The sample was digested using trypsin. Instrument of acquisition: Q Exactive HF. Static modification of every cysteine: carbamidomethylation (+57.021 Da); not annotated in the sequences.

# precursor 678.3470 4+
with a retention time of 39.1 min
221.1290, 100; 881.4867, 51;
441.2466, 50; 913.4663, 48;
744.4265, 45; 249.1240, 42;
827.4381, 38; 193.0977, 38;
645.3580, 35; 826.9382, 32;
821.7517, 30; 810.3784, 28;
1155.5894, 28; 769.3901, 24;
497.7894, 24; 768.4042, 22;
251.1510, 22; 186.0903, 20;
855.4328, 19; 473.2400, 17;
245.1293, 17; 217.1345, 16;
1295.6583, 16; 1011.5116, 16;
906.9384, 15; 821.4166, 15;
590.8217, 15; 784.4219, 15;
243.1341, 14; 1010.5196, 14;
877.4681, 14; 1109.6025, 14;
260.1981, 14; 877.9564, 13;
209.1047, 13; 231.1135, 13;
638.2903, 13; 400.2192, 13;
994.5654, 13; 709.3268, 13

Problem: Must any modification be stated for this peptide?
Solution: No, none.

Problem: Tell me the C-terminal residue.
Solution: The residue is lysine (K).

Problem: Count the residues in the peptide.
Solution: 24 residues.

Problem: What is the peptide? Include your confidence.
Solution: FTGQSDLHATPFLDADLHVEQQIK (confidence 99%)

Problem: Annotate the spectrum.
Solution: HA internal (209.10), PF-CO internal (217.13), a2 (221.13), b2-H2O (231.11), PF internal (245.13), b2 (249.12), LH internal (251.15), y2 (260.20), y7 2+ (441.25), PFLD internal (473.24), y8 2+ (497.79), y10 2+ (590.82), y5 (645.36), y6 (744.43), y22 3+ (821.42), y22 3+ isotope (821.75), y14 2+ (826.94), y14 2+ isotope (827.44), y15 2+ (877.47), y7 (881.49), y8 (994.57), y9 (1109.60), y11 (1295.66)